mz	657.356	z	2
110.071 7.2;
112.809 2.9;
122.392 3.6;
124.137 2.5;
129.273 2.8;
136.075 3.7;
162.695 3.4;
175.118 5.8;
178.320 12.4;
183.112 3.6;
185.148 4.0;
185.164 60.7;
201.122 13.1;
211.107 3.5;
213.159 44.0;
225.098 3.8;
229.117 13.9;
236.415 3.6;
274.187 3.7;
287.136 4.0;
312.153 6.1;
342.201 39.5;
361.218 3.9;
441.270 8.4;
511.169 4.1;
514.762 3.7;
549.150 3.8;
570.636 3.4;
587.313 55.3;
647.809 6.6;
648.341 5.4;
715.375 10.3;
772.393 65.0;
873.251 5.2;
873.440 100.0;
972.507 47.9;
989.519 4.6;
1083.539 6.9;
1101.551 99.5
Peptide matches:
1) IVEVTGQPESVR (prob. 99%)
Modified residues: none
Elemental formula: C56H96N16O20
Cleavages seen: 9 of 11
Order not fixed by the main ion series: I1-V2, P8-E9
Identified fragments:
110.071 7.2 ?;
112.809 2.9 ?;
122.392 3.6 ?;
124.137 2.5 ?;
129.273 2.8 ?;
136.075 3.7 ?;
162.695 3.4 ?;
175.118 5.8 y1;
178.320 12.4 ?;
183.112 3.6 internal-VT-H2O;
185.148 4.0 ?;
185.164 60.7 a2;
201.122 13.1 internal-VT;
211.107 3.5 internal-VE-H2O;
213.159 44.0 b2;
225.098 3.8 ?;
229.117 13.9 internal-VE;
236.415 3.6 ?;
274.187 3.7 y2;
287.136 4.0 internal-TGQ;
312.153 6.1 ?;
342.201 39.5 b3;
361.218 3.9 y3;
441.270 8.4 b4;
511.169 4.1 ?;
514.762 3.7 ?;
549.150 3.8 ?;
570.636 3.4 ?;
587.313 55.3 y5;
647.809 6.6 ?;
648.341 5.4 ?;
715.375 10.3 y6;
772.393 65.0 y7;
873.251 5.2 ?;
873.440 100.0 y8;
972.507 47.9 y9;
989.519 4.6 ?;
1083.539 6.9 y10-H2O;
1101.551 99.5 y10

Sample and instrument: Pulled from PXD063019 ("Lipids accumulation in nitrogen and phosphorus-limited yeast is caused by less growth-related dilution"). Species listed for the study: Yarrowia lipolytica and Rhodotorula toruloides. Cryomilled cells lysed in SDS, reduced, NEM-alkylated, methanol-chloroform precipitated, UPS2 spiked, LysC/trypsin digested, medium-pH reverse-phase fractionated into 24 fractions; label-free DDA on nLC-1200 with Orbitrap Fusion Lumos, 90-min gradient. Peptides were produced with trypsin as the protease. Fragmentation by HCD.